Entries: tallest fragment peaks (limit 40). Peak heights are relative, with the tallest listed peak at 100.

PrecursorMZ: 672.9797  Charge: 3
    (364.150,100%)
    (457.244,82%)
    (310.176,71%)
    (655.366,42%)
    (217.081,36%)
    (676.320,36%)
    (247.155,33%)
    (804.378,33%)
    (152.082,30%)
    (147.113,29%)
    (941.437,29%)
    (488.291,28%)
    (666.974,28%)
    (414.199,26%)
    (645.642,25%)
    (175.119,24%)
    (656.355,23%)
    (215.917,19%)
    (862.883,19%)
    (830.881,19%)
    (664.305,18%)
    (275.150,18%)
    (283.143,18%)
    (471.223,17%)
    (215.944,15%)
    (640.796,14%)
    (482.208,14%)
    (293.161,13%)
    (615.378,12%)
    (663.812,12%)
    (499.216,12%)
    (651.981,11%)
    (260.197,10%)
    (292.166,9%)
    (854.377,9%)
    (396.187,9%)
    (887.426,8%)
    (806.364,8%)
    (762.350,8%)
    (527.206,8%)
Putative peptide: [Acetyl]-HLNSHM[Oxidation]NALHQGMQANR 0.25
Neutral mass: 2015.917 Da
Marked peaks: 152.08 = a1, 175.12 = y1, 275.15 = b2-H2O, 293.16 = b2, 471.22 = y8++, 482.21 = b8++, 666.97 = prec-H2O+++, 676.32 = y6, 762.35 = y13++, 804.38 = y7, 854.38 = y15-NH3++, 862.88 = y15++, 941.44 = y8

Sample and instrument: The sample was obtained from Mus musculus. Experimental condition: strain: C57BL/6; material: jejunum enterocytes. Proteolysis was carried out with trypsin. The experiment used HCD for fragmentation.